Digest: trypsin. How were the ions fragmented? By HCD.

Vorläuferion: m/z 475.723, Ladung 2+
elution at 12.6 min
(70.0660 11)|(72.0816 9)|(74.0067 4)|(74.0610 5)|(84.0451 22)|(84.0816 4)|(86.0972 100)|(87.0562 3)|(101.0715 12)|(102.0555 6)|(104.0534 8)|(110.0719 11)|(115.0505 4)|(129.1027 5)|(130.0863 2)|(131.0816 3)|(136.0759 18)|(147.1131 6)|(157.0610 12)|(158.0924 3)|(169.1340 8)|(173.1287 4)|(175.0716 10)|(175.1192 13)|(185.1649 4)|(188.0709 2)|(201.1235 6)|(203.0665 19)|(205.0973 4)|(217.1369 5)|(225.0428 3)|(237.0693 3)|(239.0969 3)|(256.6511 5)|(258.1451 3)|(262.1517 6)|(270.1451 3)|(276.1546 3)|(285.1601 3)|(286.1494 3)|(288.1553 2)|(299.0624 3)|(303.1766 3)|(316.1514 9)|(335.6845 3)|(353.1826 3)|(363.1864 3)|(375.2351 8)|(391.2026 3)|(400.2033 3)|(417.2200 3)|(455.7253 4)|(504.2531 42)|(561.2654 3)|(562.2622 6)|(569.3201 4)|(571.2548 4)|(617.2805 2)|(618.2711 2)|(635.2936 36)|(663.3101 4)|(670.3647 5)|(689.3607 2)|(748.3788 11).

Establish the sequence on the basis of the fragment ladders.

The precursor is at m/z 475.723, its charge is 2+, and its neutral mass is 949.431 Da.

Start at 19.018 (water plus a proton) and follow the y series from the C-terminus:
y1 175.1192: +156.1014 = R
y2 303.1766: +128.0574 = Q
y3 417.2200: +114.0434 = N
y4 504.2531: +87.0331 = S
y5 635.2936: +131.0405 = M
y6 748.3788: +113.0852 = L/I
From the last y ion up to MH+: 202.06 = a gap (could be A + M, or D + S, in either order)

b-ion series, N-terminus onward, starting at 1.007 (a proton):
b2 203.0665: +202.0592 = a gap (could be A + M, or D + S, in either order)
b3 316.1514: +113.0849 = L/I

That gives [202.0592 Da]LMSNQR; these steps do not settle the rest. L stands for leucine or isoleucine, which have the same mass.

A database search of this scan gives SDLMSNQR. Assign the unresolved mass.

202.0592: SD, 202.059 by calculation
Peptide mass: 949.429 Da (calculated).

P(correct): 0.99
Explained peaks: 175.1192 y1+ | 303.1766 y2+ | 417.2200 y3+ | 504.2531 y4+ | 635.2936 y5+ | 748.3788 y6+ | 203.0665 b2+ | 316.1514 b3+ | 158.0924 y1-NH3+ | 286.1494 y2-NH3+ | 617.2805 y5-H2O+ | 618.2711 y5-NH3+ | 175.0716 a2+ | 288.1553 a3+ | 84.0451 Imm-Q-NH3 | 86.0972 Imm-L/I | 87.0562 Imm-N | 101.0715 Imm-Q | 104.0534 Imm-M